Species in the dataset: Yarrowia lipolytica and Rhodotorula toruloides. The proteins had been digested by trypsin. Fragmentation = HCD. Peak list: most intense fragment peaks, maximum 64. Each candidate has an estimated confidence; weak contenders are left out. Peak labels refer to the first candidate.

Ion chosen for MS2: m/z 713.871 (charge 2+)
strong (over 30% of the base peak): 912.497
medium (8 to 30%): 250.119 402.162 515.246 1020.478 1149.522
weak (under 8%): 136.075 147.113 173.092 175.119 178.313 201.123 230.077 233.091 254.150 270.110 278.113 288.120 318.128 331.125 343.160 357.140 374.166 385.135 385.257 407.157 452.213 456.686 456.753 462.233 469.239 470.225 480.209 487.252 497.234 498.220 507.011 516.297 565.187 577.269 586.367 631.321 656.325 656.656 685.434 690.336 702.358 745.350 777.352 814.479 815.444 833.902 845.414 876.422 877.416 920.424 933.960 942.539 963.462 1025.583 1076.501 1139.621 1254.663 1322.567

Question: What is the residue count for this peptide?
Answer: It contains 13 residues.

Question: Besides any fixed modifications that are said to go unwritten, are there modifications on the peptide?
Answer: Nope.

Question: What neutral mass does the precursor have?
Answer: 1425.727 Da, where the mass equals 2 times (m/z − 1.00728).

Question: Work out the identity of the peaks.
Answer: 173.092 -> b2, 175.119 -> y1, 230.077 -> internal-DN, 270.110 -> b3-H2O, 288.120 -> b3, 331.125 -> internal-TDN, 343.160 -> internal-DNI, 374.166 -> a4, 385.135 -> b4-NH3, 385.257 -> y3, 402.162 -> b4, 456.753 -> y8 2+, 487.252 -> a5, 497.234 -> b5-H2O, 498.220 -> b5-NH3, 515.246 -> b5, 516.297 -> y4, 631.321 -> y5, 702.358 -> y6, 815.444 -> y7, 912.497 -> y8, 1025.583 -> y9, 1139.621 -> y10, 1254.663 -> y11

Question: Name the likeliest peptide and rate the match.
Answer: {"ATDNIPLADMPLR": 0.99}
Likely interfering peptide: NYEGSWLDWEK/2 at m/z 713.82, with 147.113 -> y1, 278.113 -> b2, 407.157 -> b3, 462.233 -> y3, 876.422 -> y6, 963.462 -> y7, 1020.478 -> y8, 1149.522 -> y9